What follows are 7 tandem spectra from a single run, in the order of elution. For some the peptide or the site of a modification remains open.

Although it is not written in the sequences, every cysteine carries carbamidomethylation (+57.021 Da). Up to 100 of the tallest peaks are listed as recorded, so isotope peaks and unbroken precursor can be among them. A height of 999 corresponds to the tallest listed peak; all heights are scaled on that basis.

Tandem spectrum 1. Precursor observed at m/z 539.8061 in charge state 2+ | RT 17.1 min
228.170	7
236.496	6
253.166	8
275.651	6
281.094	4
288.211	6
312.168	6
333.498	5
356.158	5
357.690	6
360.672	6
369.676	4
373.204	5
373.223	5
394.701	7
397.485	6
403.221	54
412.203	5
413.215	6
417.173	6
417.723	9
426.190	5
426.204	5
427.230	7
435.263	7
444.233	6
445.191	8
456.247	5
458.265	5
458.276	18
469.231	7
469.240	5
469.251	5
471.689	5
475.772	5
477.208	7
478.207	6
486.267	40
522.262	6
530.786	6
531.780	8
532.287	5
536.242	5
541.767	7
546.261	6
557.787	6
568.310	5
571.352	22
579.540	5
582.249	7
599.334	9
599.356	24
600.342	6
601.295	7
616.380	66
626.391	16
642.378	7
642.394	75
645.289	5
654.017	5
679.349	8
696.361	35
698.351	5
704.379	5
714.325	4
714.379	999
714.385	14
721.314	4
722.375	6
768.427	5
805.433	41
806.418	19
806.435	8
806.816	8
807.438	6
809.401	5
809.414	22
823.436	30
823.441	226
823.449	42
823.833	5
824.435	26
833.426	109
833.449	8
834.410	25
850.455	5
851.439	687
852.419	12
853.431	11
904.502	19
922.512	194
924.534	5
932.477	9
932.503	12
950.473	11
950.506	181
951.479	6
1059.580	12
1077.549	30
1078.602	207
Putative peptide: KVLTEDFVK
Confidence: 70%
Fragment ions:
mz,ion
228.170,b2
360.672,y6-H2O++
369.676,y6++
805.433,a7
806.435,a7 M+1
807.438,a7 M+2
833.426,b7
834.410,y7-NH3
851.439,y7
904.502,a8
932.503,b8
950.506,y8
1078.602,parent

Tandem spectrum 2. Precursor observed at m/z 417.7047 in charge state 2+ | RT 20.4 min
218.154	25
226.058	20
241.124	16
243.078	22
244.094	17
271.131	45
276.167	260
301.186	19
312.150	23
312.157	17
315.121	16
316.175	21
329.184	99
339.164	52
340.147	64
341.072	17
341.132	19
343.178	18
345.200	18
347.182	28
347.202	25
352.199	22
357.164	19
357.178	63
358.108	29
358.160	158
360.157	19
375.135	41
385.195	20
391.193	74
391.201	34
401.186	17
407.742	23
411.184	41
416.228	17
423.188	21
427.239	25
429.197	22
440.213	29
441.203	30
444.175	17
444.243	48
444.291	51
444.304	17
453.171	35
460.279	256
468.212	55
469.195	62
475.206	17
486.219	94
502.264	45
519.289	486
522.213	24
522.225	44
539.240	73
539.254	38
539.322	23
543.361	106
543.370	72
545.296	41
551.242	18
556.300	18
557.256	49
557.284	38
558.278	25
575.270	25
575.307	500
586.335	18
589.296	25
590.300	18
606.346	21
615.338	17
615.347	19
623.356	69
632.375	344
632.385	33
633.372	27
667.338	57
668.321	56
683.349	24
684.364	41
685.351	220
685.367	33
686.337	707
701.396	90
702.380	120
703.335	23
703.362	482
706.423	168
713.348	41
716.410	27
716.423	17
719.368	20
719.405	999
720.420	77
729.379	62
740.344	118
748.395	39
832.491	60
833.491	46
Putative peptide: no confident match

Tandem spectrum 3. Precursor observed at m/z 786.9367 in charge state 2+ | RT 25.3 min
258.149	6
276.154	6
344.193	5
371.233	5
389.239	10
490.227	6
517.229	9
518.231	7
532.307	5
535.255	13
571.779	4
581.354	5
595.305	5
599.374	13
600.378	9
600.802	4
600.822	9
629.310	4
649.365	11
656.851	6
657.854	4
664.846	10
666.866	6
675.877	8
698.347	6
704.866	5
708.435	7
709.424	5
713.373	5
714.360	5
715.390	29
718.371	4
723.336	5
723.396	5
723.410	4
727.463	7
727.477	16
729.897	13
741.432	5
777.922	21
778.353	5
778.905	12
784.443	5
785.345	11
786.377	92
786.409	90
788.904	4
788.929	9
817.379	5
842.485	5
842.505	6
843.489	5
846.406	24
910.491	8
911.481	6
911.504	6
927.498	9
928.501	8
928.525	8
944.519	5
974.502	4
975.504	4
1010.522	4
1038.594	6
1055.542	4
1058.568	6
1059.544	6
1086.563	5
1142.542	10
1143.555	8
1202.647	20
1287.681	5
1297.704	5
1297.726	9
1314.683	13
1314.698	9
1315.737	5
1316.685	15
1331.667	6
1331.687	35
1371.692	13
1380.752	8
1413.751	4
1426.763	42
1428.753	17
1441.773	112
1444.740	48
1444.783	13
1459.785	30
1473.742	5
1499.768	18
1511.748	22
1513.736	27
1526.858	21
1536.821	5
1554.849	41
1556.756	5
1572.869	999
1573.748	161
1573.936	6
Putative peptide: unknown

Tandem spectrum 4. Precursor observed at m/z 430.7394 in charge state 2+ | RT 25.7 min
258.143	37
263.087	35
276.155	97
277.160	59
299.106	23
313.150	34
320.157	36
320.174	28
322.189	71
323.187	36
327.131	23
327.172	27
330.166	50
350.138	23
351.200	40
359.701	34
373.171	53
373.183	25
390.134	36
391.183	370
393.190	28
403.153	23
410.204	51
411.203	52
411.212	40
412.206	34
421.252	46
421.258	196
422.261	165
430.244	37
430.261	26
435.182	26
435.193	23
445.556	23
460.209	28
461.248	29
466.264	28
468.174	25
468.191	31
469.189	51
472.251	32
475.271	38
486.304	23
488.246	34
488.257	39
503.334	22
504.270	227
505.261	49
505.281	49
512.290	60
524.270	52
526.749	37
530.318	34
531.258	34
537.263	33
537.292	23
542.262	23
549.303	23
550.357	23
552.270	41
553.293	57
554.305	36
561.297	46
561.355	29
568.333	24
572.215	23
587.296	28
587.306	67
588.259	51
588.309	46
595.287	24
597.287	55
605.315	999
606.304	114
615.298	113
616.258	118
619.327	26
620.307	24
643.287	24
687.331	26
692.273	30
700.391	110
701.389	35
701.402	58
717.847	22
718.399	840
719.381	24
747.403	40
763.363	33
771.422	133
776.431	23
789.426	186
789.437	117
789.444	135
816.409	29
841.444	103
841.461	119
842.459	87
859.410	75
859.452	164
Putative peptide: AALTIDEK
Confidence: 98%
Fragment ions:
mz,ion
258.143,y2-H2O
276.155,y2
330.166,int(TID)
359.701,y6++
373.171,y3-H2O
391.183,y3
504.270,y4
587.306,y5-H2O
588.309,y5-H2O M+1
605.315,y5
700.391,y6-H2O
701.389,y6-H2O M+1
718.399,y6
771.422,y7-H2O
789.437,y7

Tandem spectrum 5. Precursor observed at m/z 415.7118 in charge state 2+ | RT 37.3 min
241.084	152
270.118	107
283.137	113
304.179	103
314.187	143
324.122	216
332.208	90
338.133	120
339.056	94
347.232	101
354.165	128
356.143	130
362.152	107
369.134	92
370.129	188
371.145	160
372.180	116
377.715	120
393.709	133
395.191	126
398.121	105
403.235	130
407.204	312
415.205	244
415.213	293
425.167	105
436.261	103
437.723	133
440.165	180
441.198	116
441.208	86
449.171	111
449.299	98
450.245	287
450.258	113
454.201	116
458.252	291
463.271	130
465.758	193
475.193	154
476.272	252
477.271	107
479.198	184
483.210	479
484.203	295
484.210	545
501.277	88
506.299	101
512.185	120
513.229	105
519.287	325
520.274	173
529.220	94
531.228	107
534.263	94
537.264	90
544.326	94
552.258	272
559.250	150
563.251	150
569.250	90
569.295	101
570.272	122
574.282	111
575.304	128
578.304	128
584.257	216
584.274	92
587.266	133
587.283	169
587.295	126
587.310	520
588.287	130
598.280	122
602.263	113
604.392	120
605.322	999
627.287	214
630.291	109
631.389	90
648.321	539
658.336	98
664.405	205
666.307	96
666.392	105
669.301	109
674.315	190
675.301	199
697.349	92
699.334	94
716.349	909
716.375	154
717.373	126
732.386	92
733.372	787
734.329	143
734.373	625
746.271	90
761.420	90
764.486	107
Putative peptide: not identified

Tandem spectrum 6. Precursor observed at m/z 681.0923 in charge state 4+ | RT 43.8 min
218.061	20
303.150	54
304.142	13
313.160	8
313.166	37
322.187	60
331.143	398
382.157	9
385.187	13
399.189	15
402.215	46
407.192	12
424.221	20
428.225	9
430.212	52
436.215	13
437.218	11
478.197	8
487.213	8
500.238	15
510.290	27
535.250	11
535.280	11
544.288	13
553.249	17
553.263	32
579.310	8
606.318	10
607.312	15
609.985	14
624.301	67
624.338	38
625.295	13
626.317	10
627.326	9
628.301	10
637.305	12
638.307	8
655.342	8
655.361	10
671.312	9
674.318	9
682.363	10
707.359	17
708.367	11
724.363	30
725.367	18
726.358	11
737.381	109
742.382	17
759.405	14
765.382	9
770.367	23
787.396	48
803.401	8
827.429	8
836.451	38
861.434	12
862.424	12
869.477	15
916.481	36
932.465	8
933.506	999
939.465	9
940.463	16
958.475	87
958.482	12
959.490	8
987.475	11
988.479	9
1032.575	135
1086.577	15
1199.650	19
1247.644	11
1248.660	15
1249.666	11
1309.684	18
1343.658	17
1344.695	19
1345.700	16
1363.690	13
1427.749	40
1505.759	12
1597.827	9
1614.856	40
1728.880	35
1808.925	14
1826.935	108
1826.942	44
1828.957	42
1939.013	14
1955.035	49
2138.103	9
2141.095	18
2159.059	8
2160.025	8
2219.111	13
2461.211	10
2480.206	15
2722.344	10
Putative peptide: unidentified

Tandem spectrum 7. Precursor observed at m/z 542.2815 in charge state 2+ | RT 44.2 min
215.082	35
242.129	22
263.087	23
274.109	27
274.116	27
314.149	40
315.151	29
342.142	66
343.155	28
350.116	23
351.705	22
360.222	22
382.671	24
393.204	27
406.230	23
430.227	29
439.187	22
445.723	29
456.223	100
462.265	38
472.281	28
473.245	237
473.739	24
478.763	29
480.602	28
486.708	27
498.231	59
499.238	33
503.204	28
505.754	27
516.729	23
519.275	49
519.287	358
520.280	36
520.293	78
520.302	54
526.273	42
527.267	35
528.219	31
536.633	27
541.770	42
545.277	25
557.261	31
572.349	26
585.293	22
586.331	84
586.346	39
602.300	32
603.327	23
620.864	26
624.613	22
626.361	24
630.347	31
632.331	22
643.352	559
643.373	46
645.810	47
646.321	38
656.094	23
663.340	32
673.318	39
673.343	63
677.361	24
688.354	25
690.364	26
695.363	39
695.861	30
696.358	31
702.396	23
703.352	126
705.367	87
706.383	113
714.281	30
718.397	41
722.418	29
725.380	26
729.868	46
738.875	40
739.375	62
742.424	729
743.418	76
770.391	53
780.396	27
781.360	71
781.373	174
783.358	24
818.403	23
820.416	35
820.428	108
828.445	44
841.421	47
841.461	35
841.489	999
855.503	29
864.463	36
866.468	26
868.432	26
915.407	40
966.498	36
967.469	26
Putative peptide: unassigned

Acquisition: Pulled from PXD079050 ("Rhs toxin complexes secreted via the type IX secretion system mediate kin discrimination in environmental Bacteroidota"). The sample was sourced from Chryseobacterium nematophagum. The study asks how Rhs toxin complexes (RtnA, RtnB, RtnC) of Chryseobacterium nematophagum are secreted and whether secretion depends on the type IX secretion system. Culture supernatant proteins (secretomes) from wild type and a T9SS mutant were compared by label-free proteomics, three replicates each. Sample details: material: culture supernatant (secreted proteins); time: overnight culture; extract: TCA precipitation. Protease used: trypsin. Run on timsTOF HT.